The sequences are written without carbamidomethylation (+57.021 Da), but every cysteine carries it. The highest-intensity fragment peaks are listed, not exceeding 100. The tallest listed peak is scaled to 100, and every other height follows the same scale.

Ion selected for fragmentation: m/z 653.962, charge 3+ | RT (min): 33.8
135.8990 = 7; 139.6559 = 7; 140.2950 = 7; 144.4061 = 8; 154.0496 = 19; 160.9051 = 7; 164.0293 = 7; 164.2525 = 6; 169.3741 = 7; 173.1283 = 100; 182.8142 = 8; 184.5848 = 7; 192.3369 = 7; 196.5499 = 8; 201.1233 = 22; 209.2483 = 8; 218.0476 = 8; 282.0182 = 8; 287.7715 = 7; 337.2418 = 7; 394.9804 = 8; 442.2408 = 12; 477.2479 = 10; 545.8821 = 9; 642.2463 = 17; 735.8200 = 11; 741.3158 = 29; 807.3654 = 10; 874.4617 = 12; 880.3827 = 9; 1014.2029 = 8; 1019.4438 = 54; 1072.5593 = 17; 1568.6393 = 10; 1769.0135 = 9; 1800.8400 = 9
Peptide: TVSSQSDHVPDGASDLCGK (60%)
Measured neutral mass: 1958.864 Da
Annotated peaks: 173.1283 is a2; 201.1233 is b2; 477.2479 is y4; 807.3654 is y8; 880.3827 is y17^2; 1019.4438 is y10

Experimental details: Sample origin: Sparus aurata. The sample: material: liver; trial: net handling; time: 45 days. Protease used: trypsin. Which instrument? Q Exactive.